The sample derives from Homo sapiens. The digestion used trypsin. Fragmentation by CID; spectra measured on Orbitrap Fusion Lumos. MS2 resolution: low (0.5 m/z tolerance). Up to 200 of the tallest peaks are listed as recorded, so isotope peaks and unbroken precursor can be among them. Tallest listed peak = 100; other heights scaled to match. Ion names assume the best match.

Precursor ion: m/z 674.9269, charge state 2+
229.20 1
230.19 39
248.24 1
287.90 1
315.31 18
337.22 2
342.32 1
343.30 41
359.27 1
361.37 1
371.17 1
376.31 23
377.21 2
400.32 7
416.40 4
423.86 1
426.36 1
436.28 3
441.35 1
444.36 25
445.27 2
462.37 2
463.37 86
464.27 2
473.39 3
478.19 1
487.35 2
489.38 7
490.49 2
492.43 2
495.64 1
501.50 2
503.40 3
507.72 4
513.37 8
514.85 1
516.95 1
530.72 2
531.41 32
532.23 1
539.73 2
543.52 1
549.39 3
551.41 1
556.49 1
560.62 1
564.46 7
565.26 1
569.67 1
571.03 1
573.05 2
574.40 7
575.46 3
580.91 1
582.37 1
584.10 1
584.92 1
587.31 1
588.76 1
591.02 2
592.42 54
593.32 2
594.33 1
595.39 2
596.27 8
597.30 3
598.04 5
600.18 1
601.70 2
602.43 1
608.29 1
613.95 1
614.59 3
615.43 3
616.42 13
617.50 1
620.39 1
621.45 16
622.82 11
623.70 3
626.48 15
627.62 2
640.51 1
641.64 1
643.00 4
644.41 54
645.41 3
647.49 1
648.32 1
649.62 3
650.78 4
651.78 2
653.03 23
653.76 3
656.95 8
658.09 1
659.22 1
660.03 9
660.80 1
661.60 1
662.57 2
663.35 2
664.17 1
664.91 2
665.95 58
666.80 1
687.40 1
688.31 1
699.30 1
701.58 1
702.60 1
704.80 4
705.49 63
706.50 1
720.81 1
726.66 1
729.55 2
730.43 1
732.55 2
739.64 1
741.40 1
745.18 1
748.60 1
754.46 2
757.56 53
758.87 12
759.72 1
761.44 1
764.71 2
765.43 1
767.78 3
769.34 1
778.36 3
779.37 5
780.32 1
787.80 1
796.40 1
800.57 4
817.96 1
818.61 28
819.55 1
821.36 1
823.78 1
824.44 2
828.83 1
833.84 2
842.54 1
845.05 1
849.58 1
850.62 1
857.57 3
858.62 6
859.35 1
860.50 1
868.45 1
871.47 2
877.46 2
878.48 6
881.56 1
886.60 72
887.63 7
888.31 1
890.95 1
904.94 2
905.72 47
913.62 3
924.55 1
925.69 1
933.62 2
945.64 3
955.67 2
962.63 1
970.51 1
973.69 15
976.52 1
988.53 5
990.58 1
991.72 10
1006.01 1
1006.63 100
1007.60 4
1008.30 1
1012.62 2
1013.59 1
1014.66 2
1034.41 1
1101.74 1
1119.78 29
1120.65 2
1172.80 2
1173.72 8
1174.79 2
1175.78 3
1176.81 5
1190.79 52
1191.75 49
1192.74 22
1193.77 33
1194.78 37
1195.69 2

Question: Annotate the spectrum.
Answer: 376.31 [y(1)], 463.37 [y(2)], 592.42 [y(3)], 705.49 [y(4)], 818.61 [y(5)], 905.72 [y(6)], 1006.63 [y(7)], 343.30 [b(1)], 444.36 [b(2)], 531.41 [b(3)], 644.41 [b(4)], 757.56 [b(5)], 886.60 [b(6)], 973.69 [b(7)], 574.40 [y(3)-H2O], 800.57 [y(5)-H2O], 513.37 [b(3)-H2O], 626.48 [b(4)-H2O], 955.67 [b(7)-H2O], 315.31 [a(1)], 416.40 [a(2)], 503.40 [a(3)], 616.42 [a(4)], 858.62 [a(6)], 945.64 [a(7)], 665.95 [precursor-H2O++], 377.21 [y(1) 13C], 464.27 [y(2) 13C], 532.23 [b(3) 13C], 593.32 [y(3) 13C], 627.62 [b(4)-H2O 13C], 645.41 [b(4) 13C], 706.50 [y(4) 13C], 819.55 [y(5) 13C], 1007.60 [y(7) 13C]

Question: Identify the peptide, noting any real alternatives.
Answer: (tmt)-LTSLLESK(tmt) (prob. 0.99)

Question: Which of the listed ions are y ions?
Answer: y1, y2, y3, y4, y5, y6 and y7.

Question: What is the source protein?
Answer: Tetratricopeptide repeat protein 5 (TTC5, Q8N0Z6), residues 274 to 281.

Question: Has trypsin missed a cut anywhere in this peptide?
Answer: The peptide contains none.

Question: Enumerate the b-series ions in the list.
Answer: b1, b2, b3, b4, b5, b6 and b7.